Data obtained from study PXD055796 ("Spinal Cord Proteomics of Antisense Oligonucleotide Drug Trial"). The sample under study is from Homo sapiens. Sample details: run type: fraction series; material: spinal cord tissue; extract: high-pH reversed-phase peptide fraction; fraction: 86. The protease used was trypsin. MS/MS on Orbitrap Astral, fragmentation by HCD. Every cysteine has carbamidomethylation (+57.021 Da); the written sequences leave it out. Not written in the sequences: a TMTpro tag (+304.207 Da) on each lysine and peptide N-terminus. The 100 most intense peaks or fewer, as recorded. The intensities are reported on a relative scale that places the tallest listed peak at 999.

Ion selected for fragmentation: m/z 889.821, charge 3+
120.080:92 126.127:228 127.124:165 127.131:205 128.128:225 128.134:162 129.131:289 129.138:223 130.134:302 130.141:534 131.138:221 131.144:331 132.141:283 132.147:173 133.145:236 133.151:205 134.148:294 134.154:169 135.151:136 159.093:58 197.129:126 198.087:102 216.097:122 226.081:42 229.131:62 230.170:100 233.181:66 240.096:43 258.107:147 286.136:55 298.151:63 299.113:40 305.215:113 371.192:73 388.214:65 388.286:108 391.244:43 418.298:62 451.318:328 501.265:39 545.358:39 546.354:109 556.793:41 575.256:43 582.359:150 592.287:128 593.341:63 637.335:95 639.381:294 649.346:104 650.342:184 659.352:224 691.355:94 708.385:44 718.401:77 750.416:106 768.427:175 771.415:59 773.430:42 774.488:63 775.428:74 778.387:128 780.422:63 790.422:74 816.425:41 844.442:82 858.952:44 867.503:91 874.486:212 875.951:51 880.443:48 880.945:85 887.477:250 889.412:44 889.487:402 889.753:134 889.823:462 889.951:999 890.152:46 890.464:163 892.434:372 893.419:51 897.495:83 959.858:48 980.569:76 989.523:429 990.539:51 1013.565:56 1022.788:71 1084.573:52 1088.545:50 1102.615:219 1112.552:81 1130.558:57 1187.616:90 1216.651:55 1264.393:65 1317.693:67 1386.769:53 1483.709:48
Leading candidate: IQGDGVDINTLQEIVEGMK [0.99]
PTMs: only the fixed ones; Elemental formula: C103[13C]14H197N25[15N]4O38S; Monoisotopic mass: 2666.4446 Da; Intensity explained: 55%; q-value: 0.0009; Organism: Homo sapiens; Measured neutral mass: 2666.441 Da; Termini: one end was not made by the enzyme
Assigned peaks: 126.127 tag reporter | 127.124 tag reporter | 127.131 tag reporter | 128.128 tag reporter | 128.134 tag reporter | 129.131 tag reporter | 129.138 tag reporter | 130.134 tag reporter | 130.141 tag reporter | 131.138 tag reporter | 131.144 tag reporter | 132.141 tag reporter | 132.147 tag reporter | 133.145 tag reporter | 133.151 tag reporter | 134.148 tag reporter | 134.154 tag reporter | 135.151 tag reporter | 305.215 intact tag | 371.192 LQE internal | 418.298 b1 | 451.318 y1 | 546.354 b2 | 582.359 y2 | 639.381 y3 | 718.401 b4 | 750.416 y4-H2O | 768.427 y4 | 775.428 b5 | 867.503 y5 | 874.486 b6 | 889.823 precursor 3+ | 890.152 precursor 3+ isotope | 897.495 y13 2+ | 980.569 y6 | 989.523 b7 | 1102.615 b8 | 1216.651 b9 | 1317.693 b10